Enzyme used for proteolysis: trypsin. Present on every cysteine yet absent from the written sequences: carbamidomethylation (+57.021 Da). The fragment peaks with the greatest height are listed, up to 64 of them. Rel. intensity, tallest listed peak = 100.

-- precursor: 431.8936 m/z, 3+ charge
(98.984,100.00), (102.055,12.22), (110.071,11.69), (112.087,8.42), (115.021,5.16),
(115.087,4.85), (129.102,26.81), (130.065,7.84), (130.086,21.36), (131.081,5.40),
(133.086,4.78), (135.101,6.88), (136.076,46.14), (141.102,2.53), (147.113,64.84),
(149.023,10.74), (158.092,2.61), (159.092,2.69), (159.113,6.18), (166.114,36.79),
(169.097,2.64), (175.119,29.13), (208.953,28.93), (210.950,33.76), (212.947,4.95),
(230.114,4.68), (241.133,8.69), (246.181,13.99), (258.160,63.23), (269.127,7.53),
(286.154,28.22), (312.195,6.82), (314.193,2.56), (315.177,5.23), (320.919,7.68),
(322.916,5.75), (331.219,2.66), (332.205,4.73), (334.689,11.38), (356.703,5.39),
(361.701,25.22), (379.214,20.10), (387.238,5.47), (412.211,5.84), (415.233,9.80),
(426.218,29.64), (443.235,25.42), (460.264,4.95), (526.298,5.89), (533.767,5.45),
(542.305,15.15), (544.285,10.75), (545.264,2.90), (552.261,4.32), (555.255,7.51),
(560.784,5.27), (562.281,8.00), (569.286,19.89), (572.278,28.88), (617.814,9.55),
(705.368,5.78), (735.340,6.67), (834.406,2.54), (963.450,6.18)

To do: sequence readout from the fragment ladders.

The 3+ precursor at m/z 431.8936 corresponds to a neutral mass of 1292.659 Da.

y ladder from the C-terminus, baseline water + proton = 19.018:
y1 175.119: +156.101 = R
y2 331.219: +156.100 = R
y3 460.264: +129.045 = E
The gap from the last y ion to the whole peptide (MH+) is 833.40, which corresponds to a gap, left open

b series | from N-terminus | start H+ (1.007):
b? 315.177: +314.170 = a gap that may be K + W (this step gives no order)
b? 443.235: +128.058 = Q
b? 572.278: +129.043 = E
b? 735.340: +163.062 = Y
b? 834.406: +99.066 = V
b? 963.450: +129.044 = E
Beyond the last b ion, up to the whole peptide (MH+, less water): 312.21 = perhaps R + R

The steps fix [314.170 Da]QEYVERR, where a mass stands for residues that they leave open.

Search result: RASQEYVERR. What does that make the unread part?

The gap of 314.170 is RAS, calculated 314.170.
Peptide mass: 1292.659 Da (calculated).

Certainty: high, 99%
Assigned peaks: 102.055 imm(E); 112.087 imm(R-NH3); 136.076 imm(Y); 158.092 b3²⁺; 166.114 y2²⁺; 175.119 y1; 314.193 y2-NH3; 315.177 b3; 331.219 y2; 361.701 y5²⁺; 426.218 y6²⁺; 443.235 b4; 460.264 y3; 533.767 y8²⁺; 542.305 y4-NH3; 544.285 a5; 555.255 b5-NH3; 569.286 y9²⁺; 572.278 b5; 705.368 y5-NH3; 735.340 b6; 834.406 b7; 963.450 b8